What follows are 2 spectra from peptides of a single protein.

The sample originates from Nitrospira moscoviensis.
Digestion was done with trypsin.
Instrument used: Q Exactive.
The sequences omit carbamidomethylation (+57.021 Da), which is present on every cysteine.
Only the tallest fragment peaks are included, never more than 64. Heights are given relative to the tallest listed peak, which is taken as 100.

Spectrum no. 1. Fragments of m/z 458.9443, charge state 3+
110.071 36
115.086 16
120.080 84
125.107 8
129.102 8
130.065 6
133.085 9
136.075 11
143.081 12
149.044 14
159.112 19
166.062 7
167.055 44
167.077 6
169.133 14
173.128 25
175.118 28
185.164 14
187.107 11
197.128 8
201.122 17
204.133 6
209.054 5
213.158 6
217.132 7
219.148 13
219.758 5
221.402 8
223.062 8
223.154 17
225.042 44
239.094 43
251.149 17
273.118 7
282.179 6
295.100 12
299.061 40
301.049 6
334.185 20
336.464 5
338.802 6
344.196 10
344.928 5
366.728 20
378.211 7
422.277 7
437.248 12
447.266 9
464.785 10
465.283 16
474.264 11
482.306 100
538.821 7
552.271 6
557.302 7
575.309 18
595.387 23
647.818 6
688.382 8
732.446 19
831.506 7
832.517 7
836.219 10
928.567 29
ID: LSVFPVHIPPLR [confident, 99%]
Fragment assignments: [(110.071, "imm. H"), (120.080, "imm. F"), (159.112, "internal SV-CO"), (169.133, "internal PV-CO"), (173.128, "a2"), (175.118, "y1"), (187.107, "internal SV"), (197.128, "internal PV"), (201.122, "b2"), (223.154, "internal HI-CO"), (251.149, "internal HI"), (282.179, "b3-H2O"), (334.185, "internal PVH"), (344.196, "internal VFP"), (366.728, "y6++"), (447.266, "internal PVHI"), (464.785, "y8++"), (465.283, "y4-NH3"), (482.306, "y4"), (595.387, "y5"), (732.446, "y6"), (831.506, "y7"), (928.567, "y8")]

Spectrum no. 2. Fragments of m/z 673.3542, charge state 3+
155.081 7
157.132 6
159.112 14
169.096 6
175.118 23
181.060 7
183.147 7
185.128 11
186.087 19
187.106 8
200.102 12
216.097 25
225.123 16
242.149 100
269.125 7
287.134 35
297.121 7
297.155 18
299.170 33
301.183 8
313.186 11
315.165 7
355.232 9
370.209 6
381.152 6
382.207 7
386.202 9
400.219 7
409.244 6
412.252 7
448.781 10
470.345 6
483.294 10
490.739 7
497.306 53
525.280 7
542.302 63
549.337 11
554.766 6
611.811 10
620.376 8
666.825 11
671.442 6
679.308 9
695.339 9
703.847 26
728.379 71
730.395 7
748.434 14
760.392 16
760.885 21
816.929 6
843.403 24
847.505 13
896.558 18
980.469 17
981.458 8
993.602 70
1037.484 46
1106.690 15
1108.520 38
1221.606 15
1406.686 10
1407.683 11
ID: VSQALLGQLAGHDWPGNVR [confident, 99%]
Fragment assignments: [(155.081, "internal PG"), (157.132, "internal AL-CO"), (159.112, "a2"), (169.096, "b2-H2O"), (175.118, "y1"), (185.128, "internal AL"), (186.087, "internal GQ"), (187.106, "b2"), (200.102, "internal QA"), (216.097, "internal SQ"), (242.149, "internal QL"), (269.125, "internal PGN"), (287.134, "internal SQA"), (297.155, "b3-H2O"), (299.170, "internal LGQ"), (313.186, "internal QAL"), (315.165, "b3"), (355.232, "internal ALLG"), (370.209, "internal GQLA"), (381.152, "internal AGHD"), (386.202, "b4"), (400.219, "internal SQAL"), (412.252, "internal LLGQ"), (490.739, "y8++"), (525.280, "y5-NH3"), (542.302, "y5"), (554.766, "y10++"), (666.825, "y12-NH3++"), (695.339, "y13-NH3++"), (703.847, "y13++"), (728.379, "y6"), (760.392, "y14++"), (816.929, "y15++"), (843.403, "y7"), (980.469, "y8"), (1037.484, "y9"), (1108.520, "y10"), (1221.606, "y11"), (1406.686, "y13"), (1407.683, "y13 isotope")]

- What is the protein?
  Transcriptional regulator, NifA subfamily, Fis Family (NITMOv2_4144, A0A0K2GHW8).

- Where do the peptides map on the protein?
  LSVFPVHIPPLR (374-385), VSQALLGQLAGHDWPGNVR (413-431).

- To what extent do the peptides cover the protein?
  31 of 531 residues, which is 6%.